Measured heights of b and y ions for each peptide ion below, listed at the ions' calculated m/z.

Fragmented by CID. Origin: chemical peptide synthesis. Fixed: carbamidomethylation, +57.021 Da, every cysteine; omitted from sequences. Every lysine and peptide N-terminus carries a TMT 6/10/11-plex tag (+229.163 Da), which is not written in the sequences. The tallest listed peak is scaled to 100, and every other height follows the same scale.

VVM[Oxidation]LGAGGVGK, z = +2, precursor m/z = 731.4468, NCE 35
(329.239, 71) "b1",
(376.276, 22) "y1",
(428.307, 67) "b2",
(433.297, 65) "y2",
(532.366, 17) "y3",
(567.331, 3) "y10^2",
(575.342, 41) "b3",
(589.387, 36) "y4",
(646.409, 82) "y5",
(688.427, 46) "b4",
(717.446, 29) "y6",
(745.448, 15) "b5",
(774.467, 100) "y7",
(816.485, 41) "b6",
(873.507, 17) "b7",
(887.551, 57) "y8",
(930.528, 9) "b8",
(1029.596, 26) "b9",
(1034.587, 40) "y9",
(1086.618, 10) "b10",
(1133.655, 55) "y10"

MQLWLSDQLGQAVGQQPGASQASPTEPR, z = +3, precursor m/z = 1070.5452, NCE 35
(343.677, 3) "y6^2",
(361.211, 1) "b1",
(401.214, 4) "y3",
(443.225, 1) "y8^2",
(486.741, 2) "y9^2",
(489.269, 4) "b2",
(502.262, 2) "y4",
(522.259, 1) "y10^2",
(550.770, 2) "y11^2",
(599.315, 73) "y5",
(602.353, 12) "b3",
(663.326, 10) "y13^2",
(686.347, 39) "y6",
(727.355, 7) "y14^2",
(755.866, 10) "y15^2",
(757.384, 18) "y7",
(788.433, 15) "b4",
(805.400, 8) "y16^2",
(885.442, 15) "y8",
(901.517, 27) "b5",
(904.948, 8) "y18^2",
(933.459, 10) "y19^2",
(972.474, 30) "y9",
(988.549, 10) "b6",
(990.001, 8) "y20^2",
(1043.512, 31) "y10",
(1100.533, 6) "y11",
(1103.576, 9) "b7",
(1111.543, 7) "y22^2",
(1155.059, 3) "y23^2",
(1197.586, 100) "y12",
(1211.601, 8) "y24^2",
(1231.634, 15) "b8",
(1304.641, 3) "y25^2",
(1325.644, 13) "y13",
(1344.718, 17) "b9",
(1361.183, 2) "y26^2",
(1401.740, 6) "b10",
(1453.703, 4) "y14",
(1510.724, 12) "y15",
(1529.798, 13) "b11",
(1600.835, 10) "b12",
(1609.793, 3) "y16",
(1699.904, 18) "b13",
(1756.925, 2) "b14",
(1884.984, 6) "b15"

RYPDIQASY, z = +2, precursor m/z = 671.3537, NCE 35
(269.113, 10) "y2",
(340.150, 2) "y3",
(381.211, 100) "b4^2",
(386.271, 10) "b1",
(437.753, 10) "b5^2",
(468.209, 2) "y4",
(501.782, 95) "b6^2",
(537.301, 68) "b7^2",
(549.335, 8) "b2",
(580.817, 68) "b8^2",
(581.293, 39) "y5",
(646.387, 1) "b3",
(761.414, 64) "b4",
(793.373, 5) "y7",
(874.498, 14) "b5",
(956.436, 4) "y8",
(1002.557, 19) "b6",
(1073.594, 12) "b7",
(1160.626, 3) "b8"

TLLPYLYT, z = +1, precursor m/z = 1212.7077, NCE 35
(444.302, 27) "b2",
(557.386, 94) "b3",
(654.439, 3) "b4",
(656.329, 7) "y5",
(769.413, 4) "y6",
(817.502, 37) "b5",
(882.497, 1) "y7",
(930.586, 93) "b6",
(1093.650, 100) "b7"

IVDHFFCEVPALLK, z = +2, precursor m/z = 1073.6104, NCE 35
(343.254, 10) "b1",
(376.276, 33) "y1",
(442.323, 10) "b2",
(489.360, 14) "y2",
(557.350, 86) "b3",
(602.444, 14) "y3",
(639.313, 5) "b8^2",
(688.847, 5) "b9^2",
(694.409, 24) "b4",
(770.534, 100) "y5",
(772.892, 24) "b11^2",
(795.439, 5) "y11^2",
(841.477, 19) "b5",
(869.602, 19) "y6",
(885.976, 10) "b13^2",
(902.487, 10) "y13^2",
(988.545, 14) "b6",
(998.645, 10) "y7",
(1148.576, 5) "b7",
(1158.675, 14) "y8",
(1277.619, 19) "b8",
(1305.744, 19) "y9",
(1376.687, 24) "b9",
(1452.812, 10) "y10",
(1544.777, 5) "b11",
(1589.871, 14) "y11",
(1657.861, 5) "b12"

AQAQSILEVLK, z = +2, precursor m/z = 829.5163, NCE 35
(301.207, 22) "b1",
(376.276, 66) "y1",
(429.266, 44) "b2",
(472.323, 11) "y6^2",
(489.360, 63) "y2",
(500.303, 31) "b3",
(588.428, 75) "y3",
(628.362, 57) "b4",
(715.394, 81) "b5",
(717.471, 61) "y4",
(830.555, 3) "y5",
(941.562, 66) "b7",
(943.639, 40) "y6",
(1030.671, 71) "y7",
(1070.604, 100) "b8",
(1158.729, 32) "y8",
(1169.673, 75) "b9",
(1229.767, 40) "y9",
(1282.757, 51) "b10",
(1357.825, 29) "y10"

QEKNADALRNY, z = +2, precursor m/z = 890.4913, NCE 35
(358.229, 3) "b1",
(452.225, 2) "y3",
(487.271, 5) "b2",
(565.309, 2) "y4",
(572.822, 11) "b6^2",
(608.340, 4) "b7^2",
(636.346, 89) "y5",
(647.359, 9) "y9^2",
(664.882, 5) "b8^2",
(711.881, 3) "y10^2",
(742.933, 19) "b9^2",
(751.373, 9) "y6",
(799.954, 33) "b10^2",
(822.410, 3) "y7",
(844.529, 5) "b3",
(936.453, 4) "y8",
(958.572, 4) "b4",
(1029.609, 4) "b5",
(1144.636, 100) "b6",
(1215.673, 3) "b7",
(1293.711, 6) "y9",
(1328.757, 3) "b8",
(1422.754, 3) "y10"

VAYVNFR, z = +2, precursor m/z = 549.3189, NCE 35
(175.119, 14) "y1",
(322.187, 12) "y2",
(329.239, 37) "b1",
(400.276, 31) "b2",
(436.230, 5) "y3",
(535.299, 15) "y4",
(563.339, 53) "b3",
(662.407, 62) "b4",
(698.362, 28) "y5",
(769.399, 100) "y6",
(776.450, 81) "b5",
(923.519, 27) "b6"

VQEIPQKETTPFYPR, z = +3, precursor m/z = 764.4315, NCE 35
(272.172, 6) "y2",
(329.239, 14) "b1",
(435.235, 3) "y3",
(441.229, 2) "y7^2",
(457.297, 11) "b2",
(505.751, 3) "y8^2",
(582.303, 3) "y4",
(586.340, 55) "b3",
(641.400, 19) "b7^2",
(679.356, 29) "y5",
(684.380, 12) "y9^2",
(699.424, 53) "b4",
(705.922, 32) "b8^2",
(748.409, 3) "y10^2",
(756.445, 15) "b9^2",
(780.404, 9) "y6",
(796.935, 100) "y11^2",
(806.969, 38) "b10^2",
(853.477, 33) "y12^2",
(855.496, 2) "b11^2",
(881.452, 26) "y7",
(917.999, 10) "y13^2",
(924.535, 5) "b6",
(929.030, 32) "b12^2",
(982.028, 60) "y14^2",
(1010.494, 52) "y8",
(1059.088, 19) "b14^2",
(1367.752, 3) "y9",
(1592.863, 13) "y11"

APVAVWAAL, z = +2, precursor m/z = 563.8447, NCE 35
(460.255, 50) "y4",
(497.328, 100) "b3",
(667.434, 87) "b5",
(853.513, 37) "b6",
(924.550, 12) "b7"

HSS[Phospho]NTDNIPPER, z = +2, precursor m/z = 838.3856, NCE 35
(304.162, 4) "y2",
(367.229, 13) "b1",
(401.214, 7) "y3",
(420.714, 2) "y7^2",
(454.261, 5) "b2",
(471.238, 5) "y8^2",
(476.192, 2) "b6^2",
(498.267, 100) "y4",
(528.259, 5) "y9^2",
(589.756, 1) "b8^2",
(611.351, 11) "y5",
(621.260, 5) "b3",
(638.282, 8) "b9^2",
(655.275, 2) "y11^2",
(686.808, 2) "b10^2",
(725.394, 53) "y6",
(735.302, 10) "b4",
(751.330, 7) "b11^2",
(941.469, 5) "y8",
(951.377, 24) "b6",
(1055.512, 19) "y9",
(1065.420, 9) "b7",
(1178.504, 49) "b8",
(1222.510, 2) "y10",
(1275.557, 4) "b9",
(1309.542, 4) "y11",
(1501.652, 6) "b11"

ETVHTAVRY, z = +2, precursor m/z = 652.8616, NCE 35
(305.171, 3) "y5^2",
(338.182, 7) "y2",
(348.698, 13) "b4^2",
(359.213, 28) "b1",
(373.701, 2) "y6^2",
(399.221, 20) "b5^2",
(434.740, 38) "b6^2",
(437.251, 7) "y3",
(460.260, 26) "b2",
(473.759, 4) "y8^2",
(484.274, 29) "b7^2",
(508.288, 13) "y4",
(559.329, 40) "b3",
(562.325, 100) "b8^2",
(609.336, 31) "y5",
(696.388, 25) "b4",
(746.394, 39) "y6",
(797.435, 11) "b5",
(845.463, 19) "y7",
(868.473, 13) "b6",
(946.510, 44) "y8",
(967.541, 16) "b7"

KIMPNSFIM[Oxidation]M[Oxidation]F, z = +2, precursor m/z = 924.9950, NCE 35
(313.122, 4) "y2",
(460.157, 19) "y3",
(521.828, 4) "b5^2",
(565.344, 15) "b6^2",
(573.241, 4) "y4",
(587.428, 19) "b1",
(638.878, 44) "b7^2",
(695.420, 59) "b8^2",
(700.512, 22) "b2",
(720.310, 15) "y5",
(768.938, 85) "b9^2",
(807.342, 4) "y6",
(831.553, 70) "b3",
(842.455, 100) "b10^2",
(1018.437, 26) "y8",
(1042.648, 19) "b5",
(1129.680, 15) "b6",
(1149.478, 7) "y9",
(1276.749, 30) "b7",
(1389.833, 63) "b8",
(1536.868, 7) "b9"